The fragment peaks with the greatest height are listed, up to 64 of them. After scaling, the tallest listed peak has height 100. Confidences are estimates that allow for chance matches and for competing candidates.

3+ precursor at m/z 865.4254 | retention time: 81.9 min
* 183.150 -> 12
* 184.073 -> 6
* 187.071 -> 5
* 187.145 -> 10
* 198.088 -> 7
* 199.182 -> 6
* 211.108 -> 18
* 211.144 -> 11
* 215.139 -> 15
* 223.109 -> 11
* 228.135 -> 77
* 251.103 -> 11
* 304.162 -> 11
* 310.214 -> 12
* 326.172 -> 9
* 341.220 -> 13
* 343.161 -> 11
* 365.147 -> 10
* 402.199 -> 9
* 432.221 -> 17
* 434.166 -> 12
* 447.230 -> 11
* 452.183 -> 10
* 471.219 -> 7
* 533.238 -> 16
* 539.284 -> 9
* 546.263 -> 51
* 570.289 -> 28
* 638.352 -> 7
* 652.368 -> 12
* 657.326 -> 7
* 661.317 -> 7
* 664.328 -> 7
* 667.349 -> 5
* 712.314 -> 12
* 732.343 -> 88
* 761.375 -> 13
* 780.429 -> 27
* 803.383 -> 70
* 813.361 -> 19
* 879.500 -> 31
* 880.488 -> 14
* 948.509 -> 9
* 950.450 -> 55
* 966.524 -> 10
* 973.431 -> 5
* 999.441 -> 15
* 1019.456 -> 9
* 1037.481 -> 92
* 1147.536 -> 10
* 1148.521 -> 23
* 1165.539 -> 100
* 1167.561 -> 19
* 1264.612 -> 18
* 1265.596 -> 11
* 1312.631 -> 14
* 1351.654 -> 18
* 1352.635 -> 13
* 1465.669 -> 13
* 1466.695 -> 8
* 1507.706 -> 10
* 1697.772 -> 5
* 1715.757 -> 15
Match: VQLNDPIVSYNSVQSFAWNQER
How sure: firm
PTMs: none | Formula: C115H172N32O37 | Mass error: -0.7 ppm | Share of listed intensity explained: 73% | Bond coverage: 18 of 21 | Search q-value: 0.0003 | Source protein: Calcyclin-binding protein (PF3D7_1238100, Q8I542) | Protein positions: 63-84 | Organism: Plasmodium falciparum | Neutral mass: 2593.254 Da
Labelled peaks: int PI-CO (183.150), b2-NH3 (211.108), int PI (211.144), int SY-CO (223.109), b2 (228.135), int SY (251.103), y2 (304.162), int PIV (310.214), int DPI (326.172), b3 (341.220), int LND (343.161), int SYN (365.147), y6^2 (402.199), y3 (432.221), int QLND (471.219), y4 (546.263), b5 (570.289), b6 (667.349), y5 (732.343), b7 (780.429), y6 (803.383), b8 (879.500), b9-H2O (948.509), y7 (950.450), b9 (966.524), y8 (1037.481), y9-H2O (1147.536), y9-NH3 (1148.521), y9 (1165.539), y10 (1264.612), y11 (1351.654), y12 (1465.669), y14-H2O (1697.772)

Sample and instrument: The material is from Plasmodium falciparum 3D7. Sample details: strain: 3D7. Digestion: trypsin. Fragmentation: HCD; instrument: Q Exactive HF-X.